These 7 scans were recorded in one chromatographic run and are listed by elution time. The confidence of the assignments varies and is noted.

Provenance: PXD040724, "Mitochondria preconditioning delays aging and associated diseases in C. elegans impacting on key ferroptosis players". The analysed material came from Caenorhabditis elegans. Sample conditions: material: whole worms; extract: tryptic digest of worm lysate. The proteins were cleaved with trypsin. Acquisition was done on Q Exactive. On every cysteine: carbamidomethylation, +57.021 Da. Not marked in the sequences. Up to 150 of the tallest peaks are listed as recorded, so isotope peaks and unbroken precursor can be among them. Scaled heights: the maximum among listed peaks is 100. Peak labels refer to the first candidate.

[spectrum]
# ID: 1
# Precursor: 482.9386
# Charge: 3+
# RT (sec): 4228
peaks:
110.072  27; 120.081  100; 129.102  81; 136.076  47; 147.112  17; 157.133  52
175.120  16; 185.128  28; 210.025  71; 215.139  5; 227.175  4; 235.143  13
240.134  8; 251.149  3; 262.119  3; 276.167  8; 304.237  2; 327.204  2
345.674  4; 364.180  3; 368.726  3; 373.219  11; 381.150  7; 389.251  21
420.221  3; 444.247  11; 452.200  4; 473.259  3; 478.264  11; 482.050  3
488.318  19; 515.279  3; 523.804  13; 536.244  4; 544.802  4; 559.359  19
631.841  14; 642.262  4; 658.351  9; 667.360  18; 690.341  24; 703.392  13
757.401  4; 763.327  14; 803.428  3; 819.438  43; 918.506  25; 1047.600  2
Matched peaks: 157.133 [a2]; 175.120 [y1]; 185.128 [b2]; 276.167 [y2]; 389.251 [y3]; 444.247 [int. SEKV]; 488.318 [y4]; 523.804 [y9(2+)]; 559.359 [y5]; 631.841 [y11(2+)]; 658.351 [y12-18(2+)]; 667.360 [y12(2+)]; 757.401 [b7]; 819.438 [y7]; 918.506 [y8]
Assignment: LASEKVEMAVLTR (near certain, 99%)

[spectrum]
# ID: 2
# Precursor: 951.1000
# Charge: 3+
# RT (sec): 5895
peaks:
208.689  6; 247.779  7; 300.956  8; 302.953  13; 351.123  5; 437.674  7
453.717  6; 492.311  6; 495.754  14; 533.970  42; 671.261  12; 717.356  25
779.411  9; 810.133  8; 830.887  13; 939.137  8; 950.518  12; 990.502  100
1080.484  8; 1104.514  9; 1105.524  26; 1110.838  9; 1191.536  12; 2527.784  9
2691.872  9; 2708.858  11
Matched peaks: 495.754 [y9(2+)]; 717.356 [b7]; 779.411 [y7]; 830.887 [y16(2+)]; 990.502 [y9]; 1080.484 [b22(2+)]; 1104.514 [b11]; 1105.524 [y10]; 1191.536 [b12]
Assignment: GKETMGIGGSWSPSQDGADPNSATTMIR (very likely, 90%)

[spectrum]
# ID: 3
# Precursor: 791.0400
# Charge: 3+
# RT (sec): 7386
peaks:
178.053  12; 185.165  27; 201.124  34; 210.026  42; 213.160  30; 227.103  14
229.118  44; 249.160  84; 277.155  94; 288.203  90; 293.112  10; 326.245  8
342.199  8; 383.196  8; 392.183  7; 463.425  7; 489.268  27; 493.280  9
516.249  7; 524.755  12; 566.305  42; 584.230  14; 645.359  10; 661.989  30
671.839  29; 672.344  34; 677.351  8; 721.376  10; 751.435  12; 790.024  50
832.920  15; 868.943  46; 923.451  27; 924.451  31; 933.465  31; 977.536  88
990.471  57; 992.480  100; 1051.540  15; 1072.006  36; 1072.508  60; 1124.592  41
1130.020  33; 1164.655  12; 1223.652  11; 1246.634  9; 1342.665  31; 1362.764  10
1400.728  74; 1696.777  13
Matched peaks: 201.124 [a2]; 229.118 [b2]; 392.183 [b3]; 566.305 [y5]; 832.920 [y14(2+)]; 923.451 [y8]; 924.451 [y16-17(2+)]; 990.471 [y17(2+)]; 1051.540 [y9]; 1072.006 [y18(2+)]; 1072.508 [y18(2+) iso1]; 1164.655 [y10]
Assignment: LDYDEAANEWLKEVEPNAHK (very likely, 90%)

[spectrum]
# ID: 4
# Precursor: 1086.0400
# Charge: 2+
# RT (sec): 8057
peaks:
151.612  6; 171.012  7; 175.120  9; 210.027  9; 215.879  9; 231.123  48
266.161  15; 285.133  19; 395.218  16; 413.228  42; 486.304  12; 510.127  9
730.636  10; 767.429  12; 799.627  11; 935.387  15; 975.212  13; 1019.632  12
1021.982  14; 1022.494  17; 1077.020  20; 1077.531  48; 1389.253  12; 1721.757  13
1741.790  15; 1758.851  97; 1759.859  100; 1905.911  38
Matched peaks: 175.120 [y1]; 266.161 [b2]; 285.133 [int. HF]; 395.218 [b3-18]; 413.228 [b3]; 935.387 [y7]; 1021.982 [y16(2+)]; 1077.020 [precursor-18(2+)]; 1077.531 [precursor-17(2+)]; 1741.790 [y14-17]; 1758.851 [y14]; 1759.859 [y14 iso1]; 1905.911 [y15]
Assignment: KHFPSINWLISYSEYMR (very likely, 90%)

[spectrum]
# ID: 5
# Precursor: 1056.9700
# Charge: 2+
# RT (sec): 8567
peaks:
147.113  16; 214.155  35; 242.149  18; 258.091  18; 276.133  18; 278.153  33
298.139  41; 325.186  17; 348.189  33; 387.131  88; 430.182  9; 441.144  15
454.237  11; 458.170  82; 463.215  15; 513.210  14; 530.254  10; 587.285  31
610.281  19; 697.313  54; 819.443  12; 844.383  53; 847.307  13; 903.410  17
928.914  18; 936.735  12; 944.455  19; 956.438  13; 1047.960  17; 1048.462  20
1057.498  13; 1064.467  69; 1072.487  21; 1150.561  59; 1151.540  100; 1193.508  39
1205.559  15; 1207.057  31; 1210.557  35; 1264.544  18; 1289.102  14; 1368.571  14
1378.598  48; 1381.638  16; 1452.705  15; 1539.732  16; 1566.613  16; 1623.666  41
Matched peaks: 147.113 [y1]; 214.155 [a2]; 242.149 [b2]; 325.186 [b3-18]; 348.189 [y3]; 463.215 [y4]; 587.285 [b6-17]; 610.281 [y5]; 697.313 [y6]; 844.383 [y7]; 1047.960 [precursor-18(2+)]; 1048.462 [precursor-18(2+) iso1]; 1064.467 [y9]; 1193.508 [y10]; 1264.544 [y11]; 1378.598 [y12]; 1623.666 [y15]
Assignment: QLTFGGMNAEGYFSFDNSK (near certain, 99%)

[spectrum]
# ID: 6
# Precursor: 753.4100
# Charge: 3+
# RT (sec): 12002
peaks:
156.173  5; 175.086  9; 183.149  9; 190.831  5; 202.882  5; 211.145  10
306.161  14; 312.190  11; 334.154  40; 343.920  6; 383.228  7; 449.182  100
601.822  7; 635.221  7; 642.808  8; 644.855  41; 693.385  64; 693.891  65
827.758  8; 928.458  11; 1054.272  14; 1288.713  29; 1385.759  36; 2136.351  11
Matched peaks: 183.149 [int. IP-28]; 211.145 [int. IP]; 306.161 [a2]; 312.190 [int. PLT]; 334.154 [b2]; 449.182 [b3]; 644.855 [y10(2+)]; 693.385 [y11(2+)]; 693.891 [y11(2+) iso1]; 1288.713 [y10]; 1385.759 [y11]
Assignment: FWDIPLTPPPLFMEWIKK (toss-up, 60%)

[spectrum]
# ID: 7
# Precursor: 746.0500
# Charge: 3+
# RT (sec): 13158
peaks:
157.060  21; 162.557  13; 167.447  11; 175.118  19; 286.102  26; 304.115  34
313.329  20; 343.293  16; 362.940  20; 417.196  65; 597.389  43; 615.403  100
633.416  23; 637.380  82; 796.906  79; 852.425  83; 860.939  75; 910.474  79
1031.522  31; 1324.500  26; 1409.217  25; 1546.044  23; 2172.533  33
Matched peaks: 157.060 [b2-18]; 175.118 [y1]; 286.102 [b3-18]; 304.115 [b3]; 417.196 [b4]; 796.906 [y13(2+)]; 852.425 [y14-17(2+)]; 860.939 [y14(2+)]; 910.474 [y15(2+)]; 1031.522 [y8]
Assignment: SSELVQSVLDFIEKELEDR (very likely, 90%)